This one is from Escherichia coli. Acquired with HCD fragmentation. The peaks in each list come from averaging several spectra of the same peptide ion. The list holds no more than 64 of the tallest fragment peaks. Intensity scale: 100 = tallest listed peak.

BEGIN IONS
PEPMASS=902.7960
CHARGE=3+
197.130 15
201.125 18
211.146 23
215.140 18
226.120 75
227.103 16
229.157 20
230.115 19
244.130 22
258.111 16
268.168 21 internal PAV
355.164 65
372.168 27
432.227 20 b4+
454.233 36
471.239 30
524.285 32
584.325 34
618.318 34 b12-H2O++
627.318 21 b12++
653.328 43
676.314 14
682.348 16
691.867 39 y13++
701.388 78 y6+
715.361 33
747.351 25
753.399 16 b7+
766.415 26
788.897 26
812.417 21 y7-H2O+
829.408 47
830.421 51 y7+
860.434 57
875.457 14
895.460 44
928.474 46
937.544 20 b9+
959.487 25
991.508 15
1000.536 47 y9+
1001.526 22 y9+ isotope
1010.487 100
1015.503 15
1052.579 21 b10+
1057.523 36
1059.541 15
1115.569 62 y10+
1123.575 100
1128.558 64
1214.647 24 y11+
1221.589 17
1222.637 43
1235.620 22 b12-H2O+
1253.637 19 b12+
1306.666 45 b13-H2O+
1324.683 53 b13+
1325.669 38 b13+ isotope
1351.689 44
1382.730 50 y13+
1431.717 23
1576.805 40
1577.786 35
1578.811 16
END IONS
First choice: (carb)-LGFAIAHALDNSAPAVDGIEPELQSK, probability 90%
PTMs: carbamylation on the N-terminus
Backbone bonds with an ion: 11 of 25
Source protein: NADH-quinone oxidoreductase subunit G (nuoG, P33602)
Residues the ladder does not order: L1-A4, I5-H7, A8-L9, N11-S12, P14-A15, G18-I19, P21-K26